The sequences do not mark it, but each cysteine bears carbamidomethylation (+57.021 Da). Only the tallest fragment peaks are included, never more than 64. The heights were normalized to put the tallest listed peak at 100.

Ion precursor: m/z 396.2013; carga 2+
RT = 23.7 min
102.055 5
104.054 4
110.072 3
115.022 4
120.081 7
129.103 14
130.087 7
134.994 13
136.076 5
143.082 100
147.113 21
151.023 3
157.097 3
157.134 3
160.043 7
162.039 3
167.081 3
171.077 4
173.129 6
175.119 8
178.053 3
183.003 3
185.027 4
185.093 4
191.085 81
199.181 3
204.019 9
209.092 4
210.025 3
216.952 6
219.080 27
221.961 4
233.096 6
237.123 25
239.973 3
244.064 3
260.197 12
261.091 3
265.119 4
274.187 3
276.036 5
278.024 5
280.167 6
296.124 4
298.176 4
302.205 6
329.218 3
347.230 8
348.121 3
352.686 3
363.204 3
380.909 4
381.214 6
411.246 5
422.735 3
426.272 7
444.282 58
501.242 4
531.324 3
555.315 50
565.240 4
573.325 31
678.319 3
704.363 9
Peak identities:
102.06	immonium E
104.05	immonium M
129.10	y1-H2O
130.09	y1-NH3
147.11	y1
157.10	internal-PS-CO
167.08	internal-PS-H2O
185.09	internal-PS
191.09	a2
219.08	b2
233.10	internal-ME-CO
260.20	y2
261.09	internal-ME
280.17	internal-PSL-H2O
298.18	internal-PSL
329.22	y3-H2O
347.23	y3
348.12	b3
352.69	y6 2+
426.27	y4-H2O
444.28	y4
555.32	y5-H2O
573.33	y5
704.36	y6
Top hit: SMEPSLK, secure, 99%
Modified residues: none | Elemental formula: C33H58N8O12S | Calculated mass: 790.3895 Da | Precursor mass error: -1.8 ppm | Share of listed intensity explained: 55% | Cleavages seen: 6 of 6 | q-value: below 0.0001 | Source protein: Nck-associated protein 1-like (NCKAP1L, P55160) | Protein positions: 50-56

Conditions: Source species: Homo sapiens. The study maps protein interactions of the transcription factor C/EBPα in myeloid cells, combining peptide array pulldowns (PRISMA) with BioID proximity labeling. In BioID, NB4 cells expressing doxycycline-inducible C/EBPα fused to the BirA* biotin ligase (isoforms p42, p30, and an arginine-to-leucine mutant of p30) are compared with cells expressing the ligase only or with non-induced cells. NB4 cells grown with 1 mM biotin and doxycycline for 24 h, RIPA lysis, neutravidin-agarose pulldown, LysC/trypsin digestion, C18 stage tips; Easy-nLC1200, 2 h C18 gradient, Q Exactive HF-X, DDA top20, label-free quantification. Digest: trypsin. Fragmentation type: HCD.